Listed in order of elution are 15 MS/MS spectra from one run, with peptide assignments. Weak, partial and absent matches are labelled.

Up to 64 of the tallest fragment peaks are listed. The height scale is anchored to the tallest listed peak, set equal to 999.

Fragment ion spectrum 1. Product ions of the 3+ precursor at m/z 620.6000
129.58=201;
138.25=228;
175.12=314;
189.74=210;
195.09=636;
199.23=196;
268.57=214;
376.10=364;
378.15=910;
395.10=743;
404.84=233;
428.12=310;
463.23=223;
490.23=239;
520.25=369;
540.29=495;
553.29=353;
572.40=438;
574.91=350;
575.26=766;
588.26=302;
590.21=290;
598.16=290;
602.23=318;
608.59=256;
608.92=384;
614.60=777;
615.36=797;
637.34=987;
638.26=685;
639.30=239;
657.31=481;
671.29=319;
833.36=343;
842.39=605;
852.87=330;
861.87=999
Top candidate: HGSGSGHSSSHGQHGSGSGR (90%)
Peaks accounted for: 175.12 y1, 463.23 y5, 520.25 y6, 657.31 y7, 842.39 y9, 490.23 y10^2+, 833.36 y18^2+, 861.87 y19^2+, 574.91 y19^3+, 195.09 b2, 639.30 y7-H2O, 852.87 y19-H2O^2+, 614.60 p-H2O^3+

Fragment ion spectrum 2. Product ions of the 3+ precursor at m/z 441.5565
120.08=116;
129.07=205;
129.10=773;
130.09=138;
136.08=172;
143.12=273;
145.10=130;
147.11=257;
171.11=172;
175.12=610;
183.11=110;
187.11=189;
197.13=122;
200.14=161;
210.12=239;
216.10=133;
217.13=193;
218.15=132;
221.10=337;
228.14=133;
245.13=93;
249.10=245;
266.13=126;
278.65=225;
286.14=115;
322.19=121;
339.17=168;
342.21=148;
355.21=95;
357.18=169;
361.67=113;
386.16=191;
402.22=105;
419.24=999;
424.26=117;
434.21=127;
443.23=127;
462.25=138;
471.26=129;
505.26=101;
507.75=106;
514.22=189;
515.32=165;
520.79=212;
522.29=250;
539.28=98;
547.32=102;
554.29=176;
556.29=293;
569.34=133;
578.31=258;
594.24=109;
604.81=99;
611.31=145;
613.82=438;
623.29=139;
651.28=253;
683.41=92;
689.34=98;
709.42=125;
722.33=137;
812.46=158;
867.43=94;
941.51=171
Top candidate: TNVRVPM[Oxidation]M[Oxidation]TNK (90%)
Peaks accounted for: 147.11 y1, 554.29 y9^2+, 611.31 y10^2+, 216.10 b2, 471.26 b4, 129.10 y1-H2O, 130.09 y1-NH3, 522.29 y9-CH4SO^2+

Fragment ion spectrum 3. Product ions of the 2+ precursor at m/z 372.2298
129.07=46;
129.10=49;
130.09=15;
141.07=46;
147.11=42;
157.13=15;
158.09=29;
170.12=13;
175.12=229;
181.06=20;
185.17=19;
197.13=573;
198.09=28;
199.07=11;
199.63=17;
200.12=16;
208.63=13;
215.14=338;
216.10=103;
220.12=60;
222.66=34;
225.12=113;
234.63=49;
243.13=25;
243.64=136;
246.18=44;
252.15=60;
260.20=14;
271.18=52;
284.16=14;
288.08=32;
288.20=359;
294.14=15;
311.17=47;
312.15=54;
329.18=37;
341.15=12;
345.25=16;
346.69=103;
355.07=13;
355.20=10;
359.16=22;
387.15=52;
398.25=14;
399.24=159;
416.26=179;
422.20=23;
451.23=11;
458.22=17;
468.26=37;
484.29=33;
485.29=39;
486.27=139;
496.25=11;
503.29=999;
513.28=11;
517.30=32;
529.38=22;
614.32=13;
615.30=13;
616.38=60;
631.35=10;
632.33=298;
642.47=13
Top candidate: QSIGPLK at M+1 (20%); alternatively VKGGGGLR (10%); alternatively other (70%)
The fragments do not clearly separate these candidates.
Peaks accounted for for the leading candidate: 147.11 y1, 260.20 y2, 216.10 b2, 329.18 b3, 129.10 y1-H2O, 130.09 y1-NH3, 198.09 b2-H2O, 199.07 b2-NH3, 311.17 b3-H2O, 312.15 b3-NH3

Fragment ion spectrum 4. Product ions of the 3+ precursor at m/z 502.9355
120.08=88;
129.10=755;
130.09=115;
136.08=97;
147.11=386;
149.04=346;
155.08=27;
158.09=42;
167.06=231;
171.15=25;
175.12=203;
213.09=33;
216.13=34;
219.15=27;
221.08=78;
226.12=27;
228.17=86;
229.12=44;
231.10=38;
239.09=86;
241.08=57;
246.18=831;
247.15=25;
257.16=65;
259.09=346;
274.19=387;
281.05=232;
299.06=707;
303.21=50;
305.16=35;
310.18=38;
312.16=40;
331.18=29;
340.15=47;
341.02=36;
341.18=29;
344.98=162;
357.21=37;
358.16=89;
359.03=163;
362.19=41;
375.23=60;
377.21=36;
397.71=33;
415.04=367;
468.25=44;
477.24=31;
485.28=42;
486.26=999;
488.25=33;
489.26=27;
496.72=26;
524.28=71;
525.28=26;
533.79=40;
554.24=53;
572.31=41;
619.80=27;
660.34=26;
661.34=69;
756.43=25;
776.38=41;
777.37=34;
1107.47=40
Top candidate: SRKESYAIYVYK (35%); alternatively other (65%)
Peaks accounted for: 147.11 y1, 310.18 y2, 572.31 y4, 756.43 y6, 468.25 b8^2+, 129.10 y1-H2O, 130.09 y1-NH3, 136.08 Imm-Y

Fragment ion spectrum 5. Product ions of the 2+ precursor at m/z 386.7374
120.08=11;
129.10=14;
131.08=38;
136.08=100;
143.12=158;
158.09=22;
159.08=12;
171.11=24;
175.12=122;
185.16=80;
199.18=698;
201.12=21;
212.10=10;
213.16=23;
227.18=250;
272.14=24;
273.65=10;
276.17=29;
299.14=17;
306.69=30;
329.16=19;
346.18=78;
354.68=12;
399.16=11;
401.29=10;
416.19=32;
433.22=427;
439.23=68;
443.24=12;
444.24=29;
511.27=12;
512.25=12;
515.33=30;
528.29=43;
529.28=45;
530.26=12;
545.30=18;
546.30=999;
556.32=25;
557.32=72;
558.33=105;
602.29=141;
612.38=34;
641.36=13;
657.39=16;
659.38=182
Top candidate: LLLSGNR (85%); alternatively other (15%)
Peaks accounted for: 175.12 y1, 346.18 y3, 433.22 y4, 546.30 y5, 273.65 y5^2+, 659.38 y6, 227.18 b2, 158.09 y1-NH3, 272.14 y2-NH3, 329.16 y3-NH3, 416.19 y4-NH3, 528.29 y5-H2O, 529.28 y5-NH3, 199.18 a2, 201.12 internal LS

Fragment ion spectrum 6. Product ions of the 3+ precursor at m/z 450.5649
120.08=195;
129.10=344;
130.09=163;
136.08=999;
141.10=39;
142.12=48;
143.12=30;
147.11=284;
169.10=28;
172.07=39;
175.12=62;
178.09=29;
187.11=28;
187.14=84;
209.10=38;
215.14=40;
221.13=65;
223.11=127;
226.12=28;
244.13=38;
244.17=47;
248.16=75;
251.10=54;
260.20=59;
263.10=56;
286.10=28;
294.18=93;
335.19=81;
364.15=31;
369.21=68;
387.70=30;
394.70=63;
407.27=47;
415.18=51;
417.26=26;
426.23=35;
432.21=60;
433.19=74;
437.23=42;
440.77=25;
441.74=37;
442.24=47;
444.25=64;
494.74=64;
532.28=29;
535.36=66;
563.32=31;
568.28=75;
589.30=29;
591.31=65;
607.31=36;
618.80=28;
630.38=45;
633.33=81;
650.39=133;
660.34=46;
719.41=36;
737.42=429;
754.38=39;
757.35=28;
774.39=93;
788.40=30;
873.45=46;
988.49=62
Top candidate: none found

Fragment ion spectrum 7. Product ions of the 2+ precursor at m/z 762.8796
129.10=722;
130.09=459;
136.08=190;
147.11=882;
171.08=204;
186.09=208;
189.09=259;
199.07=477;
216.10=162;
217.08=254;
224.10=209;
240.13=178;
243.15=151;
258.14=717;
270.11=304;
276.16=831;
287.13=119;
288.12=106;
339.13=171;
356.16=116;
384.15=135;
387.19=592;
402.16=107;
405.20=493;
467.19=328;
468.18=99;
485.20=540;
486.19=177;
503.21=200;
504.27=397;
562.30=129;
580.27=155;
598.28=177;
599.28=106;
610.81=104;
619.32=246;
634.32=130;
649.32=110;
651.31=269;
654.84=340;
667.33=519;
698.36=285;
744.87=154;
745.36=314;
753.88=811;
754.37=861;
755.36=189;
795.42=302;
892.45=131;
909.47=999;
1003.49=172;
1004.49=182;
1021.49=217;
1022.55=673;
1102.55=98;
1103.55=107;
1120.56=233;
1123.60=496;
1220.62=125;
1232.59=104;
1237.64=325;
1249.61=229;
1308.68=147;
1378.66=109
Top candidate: unassigned

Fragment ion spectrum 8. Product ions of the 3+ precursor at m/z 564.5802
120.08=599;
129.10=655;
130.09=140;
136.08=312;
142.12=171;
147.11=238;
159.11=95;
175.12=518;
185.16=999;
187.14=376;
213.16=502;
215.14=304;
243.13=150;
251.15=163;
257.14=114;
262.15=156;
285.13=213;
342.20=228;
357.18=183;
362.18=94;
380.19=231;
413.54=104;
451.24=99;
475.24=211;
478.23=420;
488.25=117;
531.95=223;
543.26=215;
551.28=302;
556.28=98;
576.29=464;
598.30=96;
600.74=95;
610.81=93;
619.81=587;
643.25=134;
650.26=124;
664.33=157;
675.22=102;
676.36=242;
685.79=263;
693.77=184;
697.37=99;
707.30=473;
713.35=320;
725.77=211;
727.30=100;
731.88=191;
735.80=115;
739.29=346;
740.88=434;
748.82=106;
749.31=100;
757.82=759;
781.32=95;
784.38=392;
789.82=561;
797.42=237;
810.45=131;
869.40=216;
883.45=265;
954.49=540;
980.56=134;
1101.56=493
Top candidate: no peptide assigned

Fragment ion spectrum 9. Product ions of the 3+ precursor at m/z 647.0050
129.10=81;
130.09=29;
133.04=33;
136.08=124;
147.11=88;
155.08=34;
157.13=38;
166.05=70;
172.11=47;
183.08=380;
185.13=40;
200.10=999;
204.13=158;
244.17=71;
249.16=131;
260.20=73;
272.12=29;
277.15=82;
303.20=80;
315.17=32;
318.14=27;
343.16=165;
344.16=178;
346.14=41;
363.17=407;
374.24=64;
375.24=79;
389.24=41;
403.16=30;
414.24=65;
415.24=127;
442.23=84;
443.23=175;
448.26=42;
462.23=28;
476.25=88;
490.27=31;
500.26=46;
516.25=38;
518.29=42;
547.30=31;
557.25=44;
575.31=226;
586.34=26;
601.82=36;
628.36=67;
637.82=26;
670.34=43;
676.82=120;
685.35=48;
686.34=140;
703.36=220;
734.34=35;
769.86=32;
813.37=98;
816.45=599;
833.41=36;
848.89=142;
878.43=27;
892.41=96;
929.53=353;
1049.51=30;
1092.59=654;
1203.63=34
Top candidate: unassigned
Some peaks fit a peptide that may have been co-isolated: AQYIIQGEELK [z=2] - 147.11 y1, 200.10 b2, 260.20 y2, 363.17 b3, 389.24 y3, 476.25 b4, 575.31 y5, 703.36 y6, 816.45 y7, 929.53 y8, 1092.59 y9

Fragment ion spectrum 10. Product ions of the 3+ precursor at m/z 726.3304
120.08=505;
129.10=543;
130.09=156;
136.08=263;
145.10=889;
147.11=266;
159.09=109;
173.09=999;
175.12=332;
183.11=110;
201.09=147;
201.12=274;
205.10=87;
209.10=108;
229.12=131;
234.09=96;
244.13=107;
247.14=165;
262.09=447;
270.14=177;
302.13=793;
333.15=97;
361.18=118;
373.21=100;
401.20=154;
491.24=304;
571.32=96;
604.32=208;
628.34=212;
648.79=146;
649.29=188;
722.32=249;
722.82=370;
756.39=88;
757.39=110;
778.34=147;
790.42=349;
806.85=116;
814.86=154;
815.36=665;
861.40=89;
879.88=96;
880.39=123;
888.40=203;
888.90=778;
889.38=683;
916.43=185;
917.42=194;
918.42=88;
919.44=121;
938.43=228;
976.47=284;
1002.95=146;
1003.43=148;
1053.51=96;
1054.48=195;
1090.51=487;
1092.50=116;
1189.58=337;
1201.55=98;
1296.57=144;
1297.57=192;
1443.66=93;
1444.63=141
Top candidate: no reliable match
Some peaks fit a peptide that may have been co-isolated: TC[Carbamidomethyl]VNGEWIGQMR [z=2] - 175.12 y1, 262.09 b2, 491.24 y4, 604.32 y5, 919.44 y7, 976.47 y8, 1090.51 y9, 1189.58 y10

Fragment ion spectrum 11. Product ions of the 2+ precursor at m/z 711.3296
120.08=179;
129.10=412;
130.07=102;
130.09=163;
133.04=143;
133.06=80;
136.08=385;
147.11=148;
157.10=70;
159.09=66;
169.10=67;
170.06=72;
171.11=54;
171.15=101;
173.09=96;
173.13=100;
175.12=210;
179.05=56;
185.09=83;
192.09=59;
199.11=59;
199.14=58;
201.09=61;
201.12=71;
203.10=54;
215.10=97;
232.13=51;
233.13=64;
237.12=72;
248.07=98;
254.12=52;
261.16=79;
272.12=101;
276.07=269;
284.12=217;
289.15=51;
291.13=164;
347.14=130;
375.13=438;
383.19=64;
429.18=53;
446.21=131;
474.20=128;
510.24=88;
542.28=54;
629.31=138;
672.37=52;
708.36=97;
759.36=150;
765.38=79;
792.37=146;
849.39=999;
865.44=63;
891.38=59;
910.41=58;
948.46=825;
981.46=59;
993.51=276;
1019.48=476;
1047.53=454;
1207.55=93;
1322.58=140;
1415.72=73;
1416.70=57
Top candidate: VDC[Carbamidomethyl]VTC[Carbamidomethyl]DGLINR (85%); alternatively other (15%)
Peaks accounted for: 175.12 y1, 948.46 y8, 1047.53 y9, 1207.55 y10, 1322.58 y11, 215.10 b2, 375.13 b3, 474.20 b4, 347.14 a3, 446.21 a4, 133.04 Imm-C(cam)

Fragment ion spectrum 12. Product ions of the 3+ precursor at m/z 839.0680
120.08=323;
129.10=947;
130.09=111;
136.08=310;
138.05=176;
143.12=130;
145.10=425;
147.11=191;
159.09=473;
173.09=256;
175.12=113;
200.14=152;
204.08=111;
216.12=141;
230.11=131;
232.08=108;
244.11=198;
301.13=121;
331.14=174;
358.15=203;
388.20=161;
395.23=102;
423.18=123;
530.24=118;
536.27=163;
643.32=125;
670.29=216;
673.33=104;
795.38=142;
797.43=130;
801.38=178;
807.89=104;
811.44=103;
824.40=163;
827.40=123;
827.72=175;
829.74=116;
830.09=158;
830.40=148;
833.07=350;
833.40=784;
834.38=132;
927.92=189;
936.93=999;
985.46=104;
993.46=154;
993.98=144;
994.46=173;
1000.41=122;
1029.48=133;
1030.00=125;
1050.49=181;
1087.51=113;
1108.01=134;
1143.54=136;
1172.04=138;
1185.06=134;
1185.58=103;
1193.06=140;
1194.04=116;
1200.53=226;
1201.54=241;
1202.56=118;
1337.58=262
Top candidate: unassigned

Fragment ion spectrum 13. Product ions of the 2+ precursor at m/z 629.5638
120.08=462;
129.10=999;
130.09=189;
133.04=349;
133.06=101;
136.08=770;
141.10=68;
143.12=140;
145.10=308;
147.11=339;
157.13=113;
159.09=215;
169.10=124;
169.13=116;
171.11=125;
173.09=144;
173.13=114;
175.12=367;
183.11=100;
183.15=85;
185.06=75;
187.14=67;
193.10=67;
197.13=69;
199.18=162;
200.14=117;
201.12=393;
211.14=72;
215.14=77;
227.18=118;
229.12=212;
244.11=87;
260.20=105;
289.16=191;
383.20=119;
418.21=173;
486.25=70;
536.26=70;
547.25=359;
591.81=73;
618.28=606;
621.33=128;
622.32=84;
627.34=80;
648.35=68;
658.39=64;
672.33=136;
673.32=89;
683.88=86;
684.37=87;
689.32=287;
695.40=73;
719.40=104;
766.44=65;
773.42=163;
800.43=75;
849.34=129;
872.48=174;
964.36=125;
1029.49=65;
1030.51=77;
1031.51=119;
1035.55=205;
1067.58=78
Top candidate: unknown

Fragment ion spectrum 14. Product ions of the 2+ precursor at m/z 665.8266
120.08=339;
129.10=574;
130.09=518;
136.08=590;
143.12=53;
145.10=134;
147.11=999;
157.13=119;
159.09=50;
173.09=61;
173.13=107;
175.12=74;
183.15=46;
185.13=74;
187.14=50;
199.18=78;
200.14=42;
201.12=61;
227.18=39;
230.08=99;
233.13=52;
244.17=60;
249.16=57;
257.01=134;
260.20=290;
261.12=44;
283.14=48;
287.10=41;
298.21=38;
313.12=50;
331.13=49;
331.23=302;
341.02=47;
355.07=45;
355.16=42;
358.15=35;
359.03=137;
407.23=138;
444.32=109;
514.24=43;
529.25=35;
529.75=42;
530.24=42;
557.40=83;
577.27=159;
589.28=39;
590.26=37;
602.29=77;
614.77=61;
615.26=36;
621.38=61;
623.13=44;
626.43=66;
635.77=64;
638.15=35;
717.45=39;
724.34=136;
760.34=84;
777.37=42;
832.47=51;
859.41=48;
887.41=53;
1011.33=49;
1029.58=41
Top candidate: none found

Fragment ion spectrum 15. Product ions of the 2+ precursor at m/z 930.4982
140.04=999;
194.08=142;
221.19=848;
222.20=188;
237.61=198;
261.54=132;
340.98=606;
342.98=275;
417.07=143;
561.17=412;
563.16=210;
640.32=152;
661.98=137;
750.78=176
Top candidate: IHKIC[Carbamidomethyl]ETLKPHAEQR (45%); alternatively other (55%)
Peaks accounted for: 640.32 y5

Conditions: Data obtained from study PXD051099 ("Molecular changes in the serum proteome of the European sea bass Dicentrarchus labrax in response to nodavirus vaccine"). The sample was sourced from Dicentrarchus labrax. Serum proteins run briefly into SDS-PAGE, excised as a single band, trypsin digested; peptides separated by reverse-phase nanoLC (Vanquish Neo) and analysed label-free on an Orbitrap Exploris 480. Sample conditions: material: blood serum. Proteins were cut into peptides with trypsin. Tandem mass spectra were obtained on Orbitrap Exploris 480.